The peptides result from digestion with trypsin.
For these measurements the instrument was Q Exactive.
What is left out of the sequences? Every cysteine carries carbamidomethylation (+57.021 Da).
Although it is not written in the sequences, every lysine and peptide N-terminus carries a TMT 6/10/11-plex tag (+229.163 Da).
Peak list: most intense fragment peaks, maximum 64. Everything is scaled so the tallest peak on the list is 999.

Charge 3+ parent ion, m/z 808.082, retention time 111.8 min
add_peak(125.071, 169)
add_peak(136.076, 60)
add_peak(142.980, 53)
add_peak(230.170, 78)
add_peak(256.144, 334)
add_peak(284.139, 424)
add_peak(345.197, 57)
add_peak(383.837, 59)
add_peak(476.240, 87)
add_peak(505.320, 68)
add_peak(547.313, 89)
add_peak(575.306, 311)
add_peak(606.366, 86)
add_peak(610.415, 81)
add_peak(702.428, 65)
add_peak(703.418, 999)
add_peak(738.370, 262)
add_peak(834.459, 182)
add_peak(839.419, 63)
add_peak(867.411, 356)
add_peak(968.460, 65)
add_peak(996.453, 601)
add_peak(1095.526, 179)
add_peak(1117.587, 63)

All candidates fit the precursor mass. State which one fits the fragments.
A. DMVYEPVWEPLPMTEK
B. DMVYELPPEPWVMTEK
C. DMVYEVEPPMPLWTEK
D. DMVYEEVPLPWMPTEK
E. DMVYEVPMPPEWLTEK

The answer is D, DMVYEEVPLPWMPTEK. b and y ions matched: 8 for A, 7 for B, 8 for C, 12 for D and 7 for E.

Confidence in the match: confident
Identified fragments: 136.076 (imm. Y), 230.170 (whole tag), 256.144 (internal PW-CO), 284.139 (internal PW), 345.197 (b1), 476.240 (b2), 505.320 (y2), 547.313 (a3), 575.306 (b3), 606.366 (y3), 703.418 (y4), 738.370 (b4), 834.459 (y5), 839.419 (a5), 867.411 (b5), 968.460 (a6), 996.453 (b6), 1095.526 (b7), 1117.587 (y7)